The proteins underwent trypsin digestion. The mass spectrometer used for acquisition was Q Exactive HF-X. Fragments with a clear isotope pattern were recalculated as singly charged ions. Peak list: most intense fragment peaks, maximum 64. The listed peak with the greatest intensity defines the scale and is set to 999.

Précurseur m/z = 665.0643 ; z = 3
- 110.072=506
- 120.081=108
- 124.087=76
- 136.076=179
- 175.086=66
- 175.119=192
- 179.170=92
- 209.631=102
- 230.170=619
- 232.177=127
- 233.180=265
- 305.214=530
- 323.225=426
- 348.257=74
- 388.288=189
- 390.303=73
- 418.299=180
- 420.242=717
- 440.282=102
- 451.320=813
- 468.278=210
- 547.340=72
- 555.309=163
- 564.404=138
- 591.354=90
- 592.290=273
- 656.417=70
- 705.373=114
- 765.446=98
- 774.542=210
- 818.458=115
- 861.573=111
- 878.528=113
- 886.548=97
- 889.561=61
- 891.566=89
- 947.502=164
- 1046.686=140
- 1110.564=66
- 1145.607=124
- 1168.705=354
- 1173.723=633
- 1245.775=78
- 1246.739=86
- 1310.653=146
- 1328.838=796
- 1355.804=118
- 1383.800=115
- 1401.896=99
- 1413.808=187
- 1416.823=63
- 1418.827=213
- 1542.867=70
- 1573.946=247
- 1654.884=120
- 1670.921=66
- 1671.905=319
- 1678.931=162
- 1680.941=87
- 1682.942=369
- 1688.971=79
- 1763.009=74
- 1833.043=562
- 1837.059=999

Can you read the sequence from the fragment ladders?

The 3+ precursor at m/z 665.0643 corresponds to a neutral mass of 1992.171 Da.

From the C-terminus, the y series, with water plus one proton (19.018) as its origin:
y1 451.320: +432.302 = K(+304.21)
y3 1046.686: +595.366 = possibly K(+304.21) + Y
y ion 1401.896: +355.210 = a stretch that the mass alone does not identify
y ion 1573.946: +172.050 = possibly D + G
Intact peptide (MH+) less the final y ion: 419.23 = possibly D, after taking off the terminal +304.21

b series read N-terminus first; origin at a proton (1.007):
b1 420.242: +419.235 = possibly D, after taking off the terminal +304.21
b3 592.290: +172.048 = possibly D + G
b4 705.373: +113.083 = L/I
b5 818.458: +113.085 = L/I
b6 947.502: +129.044 = E
b7 1110.564: +163.062 = Y
b8 1542.867: +432.303 = K(+304.21)
MH+ minus water minus the last b ion: 432.30 = K(+304.21)

That gives [gap 419.235][gap 172.048]LLEYK(tmtpro)K(tmtpro); these steps do not settle the rest. Each L may be isoleucine.

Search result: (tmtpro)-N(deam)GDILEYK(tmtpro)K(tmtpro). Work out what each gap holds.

- (tmtpro)-N(deam): calculated 419.234, observed 419.235
- GD: calculated 172.048, observed 172.048
Whole peptide: calculated 1992.171 Da, measured 1992.171.

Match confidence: firm
Peak identities:
* 451.320 = y1
* 420.242 = b1
* 305.214 = tag ion
* 592.290 = b3
* 1573.946 = y8
* 136.076 = imm. Y
* 947.502 = b6
* 1046.686 = y3
* 818.458 = b5
* 705.373 = b4
* 1401.896 = y6
* 1542.867 = b8
* 1110.564 = b7